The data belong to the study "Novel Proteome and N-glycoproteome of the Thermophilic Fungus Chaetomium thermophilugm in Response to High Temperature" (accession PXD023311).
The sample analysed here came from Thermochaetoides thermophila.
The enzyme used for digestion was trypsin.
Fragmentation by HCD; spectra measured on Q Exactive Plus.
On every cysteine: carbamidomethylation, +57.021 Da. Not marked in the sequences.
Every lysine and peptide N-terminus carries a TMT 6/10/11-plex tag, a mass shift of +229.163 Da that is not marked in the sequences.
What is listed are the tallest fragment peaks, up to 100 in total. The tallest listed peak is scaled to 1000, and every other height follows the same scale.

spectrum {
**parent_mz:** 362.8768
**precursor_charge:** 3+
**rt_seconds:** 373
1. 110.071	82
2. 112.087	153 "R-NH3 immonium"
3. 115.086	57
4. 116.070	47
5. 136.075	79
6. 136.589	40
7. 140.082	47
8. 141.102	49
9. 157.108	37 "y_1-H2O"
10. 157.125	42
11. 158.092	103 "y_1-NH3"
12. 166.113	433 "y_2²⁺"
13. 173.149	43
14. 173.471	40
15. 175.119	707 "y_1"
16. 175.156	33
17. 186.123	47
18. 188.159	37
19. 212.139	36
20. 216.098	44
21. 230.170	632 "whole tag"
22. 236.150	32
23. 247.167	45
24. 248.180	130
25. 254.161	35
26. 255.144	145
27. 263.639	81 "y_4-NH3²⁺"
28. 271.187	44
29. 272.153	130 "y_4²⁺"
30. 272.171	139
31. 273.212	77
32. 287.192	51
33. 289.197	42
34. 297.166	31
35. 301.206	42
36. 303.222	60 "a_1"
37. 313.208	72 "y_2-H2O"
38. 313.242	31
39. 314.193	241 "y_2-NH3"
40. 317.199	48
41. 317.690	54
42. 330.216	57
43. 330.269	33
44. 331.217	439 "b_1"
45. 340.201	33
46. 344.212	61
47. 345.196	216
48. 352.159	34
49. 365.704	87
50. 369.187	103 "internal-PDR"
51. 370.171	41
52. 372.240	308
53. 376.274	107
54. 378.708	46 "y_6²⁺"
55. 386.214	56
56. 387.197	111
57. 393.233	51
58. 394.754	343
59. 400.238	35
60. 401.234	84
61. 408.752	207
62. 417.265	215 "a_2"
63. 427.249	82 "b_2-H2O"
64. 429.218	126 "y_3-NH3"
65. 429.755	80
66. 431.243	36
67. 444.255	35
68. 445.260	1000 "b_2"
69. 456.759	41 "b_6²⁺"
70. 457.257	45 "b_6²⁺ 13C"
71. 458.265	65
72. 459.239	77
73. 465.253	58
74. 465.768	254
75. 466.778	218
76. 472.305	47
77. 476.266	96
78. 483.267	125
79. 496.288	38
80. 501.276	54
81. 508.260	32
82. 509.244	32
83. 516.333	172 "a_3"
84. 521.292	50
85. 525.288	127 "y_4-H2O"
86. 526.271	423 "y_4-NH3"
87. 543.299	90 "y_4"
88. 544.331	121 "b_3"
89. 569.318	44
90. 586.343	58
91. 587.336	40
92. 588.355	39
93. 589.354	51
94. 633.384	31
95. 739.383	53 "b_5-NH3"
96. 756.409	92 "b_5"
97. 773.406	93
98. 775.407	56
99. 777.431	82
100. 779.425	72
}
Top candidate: TNVPDRR (good)
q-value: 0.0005
From protein: AMP deaminase (CTHT_0003200, G0RZJ7)
Position in protein: 935-941
Taxon: Chaetomium thermophilum
Neutral mass: 1085.609 Da